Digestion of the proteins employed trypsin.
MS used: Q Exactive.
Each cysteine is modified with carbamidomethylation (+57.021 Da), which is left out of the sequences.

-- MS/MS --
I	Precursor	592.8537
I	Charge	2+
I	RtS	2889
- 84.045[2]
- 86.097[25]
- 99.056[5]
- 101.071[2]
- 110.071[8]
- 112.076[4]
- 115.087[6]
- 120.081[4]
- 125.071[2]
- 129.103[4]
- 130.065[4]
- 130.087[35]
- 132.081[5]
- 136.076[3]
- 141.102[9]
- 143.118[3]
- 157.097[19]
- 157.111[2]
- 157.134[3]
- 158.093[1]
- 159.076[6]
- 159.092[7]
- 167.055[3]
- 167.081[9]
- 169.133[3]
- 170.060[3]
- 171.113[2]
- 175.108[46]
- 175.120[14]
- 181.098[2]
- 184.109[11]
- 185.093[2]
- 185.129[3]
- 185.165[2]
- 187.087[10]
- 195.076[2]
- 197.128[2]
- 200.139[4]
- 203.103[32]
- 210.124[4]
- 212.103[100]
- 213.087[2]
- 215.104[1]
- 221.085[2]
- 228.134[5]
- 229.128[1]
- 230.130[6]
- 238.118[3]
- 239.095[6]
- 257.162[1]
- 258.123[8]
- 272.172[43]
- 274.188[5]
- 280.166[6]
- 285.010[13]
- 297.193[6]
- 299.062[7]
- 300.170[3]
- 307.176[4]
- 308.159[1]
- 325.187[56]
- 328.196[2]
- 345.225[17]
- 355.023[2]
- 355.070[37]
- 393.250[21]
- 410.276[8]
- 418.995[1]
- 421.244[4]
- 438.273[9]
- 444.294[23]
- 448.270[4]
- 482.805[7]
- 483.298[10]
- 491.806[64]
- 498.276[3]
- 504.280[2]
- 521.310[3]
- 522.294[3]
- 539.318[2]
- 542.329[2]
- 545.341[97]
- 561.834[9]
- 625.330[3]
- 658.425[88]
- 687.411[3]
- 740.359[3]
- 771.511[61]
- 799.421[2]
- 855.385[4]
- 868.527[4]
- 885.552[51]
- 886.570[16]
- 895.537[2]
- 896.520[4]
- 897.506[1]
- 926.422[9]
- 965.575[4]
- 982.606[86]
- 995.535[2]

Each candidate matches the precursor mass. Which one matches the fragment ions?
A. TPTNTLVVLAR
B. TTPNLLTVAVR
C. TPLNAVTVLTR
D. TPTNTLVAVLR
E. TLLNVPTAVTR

(B)
Matches among the b and y ions: 4 for A, 12 for B, 2 for C, 5 for D and 2 for E.

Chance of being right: 99%
Matched peaks: 86.097: immonium L/I, 143.118: int VA-CO, 158.093: y1-NH3, 171.113: int VA, 175.108: a2, 175.120: y1, 184.109: int PN-CO, 185.093: b2-H2O, 200.139: int NL-CO, 203.103: b2, 212.103: int PN, 228.134: int NL, 257.162: y2-NH3, 274.188: y2, 325.187: int PNL, 328.196: y3-NH3, 345.225: y3, 438.273: int PNLL, 444.294: y4, 482.805: y9-H2O^2, 483.298: y9-NH3^2, 491.806: y9^2, 539.318: int PNLLT, 542.329: y10^2, 545.341: y5, 658.425: y6, 771.511: y7, 868.527: y8-NH3, 885.552: y8, 965.575: y9-NH3, 982.606: y9